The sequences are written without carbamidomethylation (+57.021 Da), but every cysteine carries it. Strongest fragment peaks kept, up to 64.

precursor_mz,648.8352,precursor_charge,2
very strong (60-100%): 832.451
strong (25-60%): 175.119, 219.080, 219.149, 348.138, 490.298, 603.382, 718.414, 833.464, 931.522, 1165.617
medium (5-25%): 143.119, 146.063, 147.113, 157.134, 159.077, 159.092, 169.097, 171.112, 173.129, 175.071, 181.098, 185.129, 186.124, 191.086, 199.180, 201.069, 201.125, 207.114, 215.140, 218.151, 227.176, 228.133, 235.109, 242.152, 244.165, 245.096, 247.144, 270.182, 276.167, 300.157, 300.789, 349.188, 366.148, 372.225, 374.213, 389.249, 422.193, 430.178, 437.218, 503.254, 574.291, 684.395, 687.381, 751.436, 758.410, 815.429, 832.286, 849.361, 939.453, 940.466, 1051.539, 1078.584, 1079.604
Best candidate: MSFVNDLTITR (prob. 99%)
PTMs: none
Elemental formula: C56H93N15O18S
Precursor error: +1.1 ppm
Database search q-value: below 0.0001
Precursor neutral mass: 1295.656 Da
Residues whose order the peaks leave open: none
Assignments: 832.451 y7, 931.522 y8, 348.138 b3-H2O, 175.119 y1, 219.149 internal-FV-CO, 603.382 y5, 718.414 y6, 219.080 b2, 1165.617 y10, 490.298 y4, 191.086 a2, 1078.584 y9, 207.114 internal-SF-CO, 366.148 b3, 235.109 internal-SF, 201.069 b2-H2O, 372.225 y3-NH3, 247.144 internal-FV, 215.140 internal-LT, 276.167 y2, 815.429 y7-NH3, 389.249 y3

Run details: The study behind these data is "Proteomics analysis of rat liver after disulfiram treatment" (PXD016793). The sample analysed here came from Rattus norvegicus. Sample conditions: strain: Sprague-Dawley; material: liver; treatment: disulfiram; dose: 100 mg/kg body weight; medium: standard diet; time: 12 weeks. Cleaved with trypsin. These are HCD spectra acquired on Q Exactive.